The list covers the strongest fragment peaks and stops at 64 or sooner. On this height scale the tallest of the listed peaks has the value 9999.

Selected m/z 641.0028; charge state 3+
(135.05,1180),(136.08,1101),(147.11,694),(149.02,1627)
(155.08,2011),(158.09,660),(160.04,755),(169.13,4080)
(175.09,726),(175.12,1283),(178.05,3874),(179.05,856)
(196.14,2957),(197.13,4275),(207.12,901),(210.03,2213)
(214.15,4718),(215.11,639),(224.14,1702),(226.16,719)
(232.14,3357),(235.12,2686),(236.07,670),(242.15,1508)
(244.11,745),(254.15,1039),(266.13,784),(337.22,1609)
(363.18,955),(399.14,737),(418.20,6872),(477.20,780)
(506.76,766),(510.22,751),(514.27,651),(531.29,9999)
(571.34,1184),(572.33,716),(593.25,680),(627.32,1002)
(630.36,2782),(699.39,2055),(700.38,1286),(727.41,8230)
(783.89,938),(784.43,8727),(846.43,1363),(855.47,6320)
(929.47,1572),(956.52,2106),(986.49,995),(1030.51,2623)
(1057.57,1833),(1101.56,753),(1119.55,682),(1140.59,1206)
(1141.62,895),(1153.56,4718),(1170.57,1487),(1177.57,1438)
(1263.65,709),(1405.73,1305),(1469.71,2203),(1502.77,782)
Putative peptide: QILPHQM(+15.99)TTAGPVLGEGR
Match confidence: 99%
Modifications: oxidation on M7; Molecular formula: C82H137N25O26S; Precursor error: -1.1 ppm; Intensity explained: 70%; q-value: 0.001; Protein: F-box/WD repeat-containing protein 5 (Fbxw5, Q9QXW2); Position in protein: 372-389; Taxon: Mus musculus
Ions assigned: {"y1 +R": 175.12, "y2 +G": 232.14, "y4 +GE": 418.20, "y5 +L": 531.29, "y6 +V": 630.36, "y7 +P": 727.41, "y8 +G": 784.43, "y9 +A": 855.47, "y10 +T": 956.52, "y11 +T": 1057.57, "y14 +HQM(+15.99)": 1469.71, "y15(2+) +P": 783.89, "b2 +QI": 242.15, "y1-NH3": 158.09, "y2-NH3": 215.11, "y12-CH4SO": 1140.59, "y15-CH4SO": 1502.77, "b2-H2O": 224.14, "b3-H2O": 337.22, "b5-H2O": 571.34, "b6-H2O": 699.39, "b6-NH3": 700.38, "b7-H2O": 846.43, "b10-H2O": 1119.55, "b11-NH3": 1177.57, "a2": 214.15, "internal GP": 155.08, "internal PV-CO": 169.13, "internal PV": 197.13, "internal PH-CO": 207.12, "internal PH": 235.12, "internal GPV": 254.15, "internal HQ": 266.13, "internal PHQ": 363.18}

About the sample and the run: The sample under study is from Mus musculus. The sample: material: testis; genotype: wild type; extract: PDCD5 immunoprecipitate. Digestion: trypsin. Measurements were performed with Q Exactive Plus as the instrument. Charge deconvolution was applied to those fragments whose charge was readable.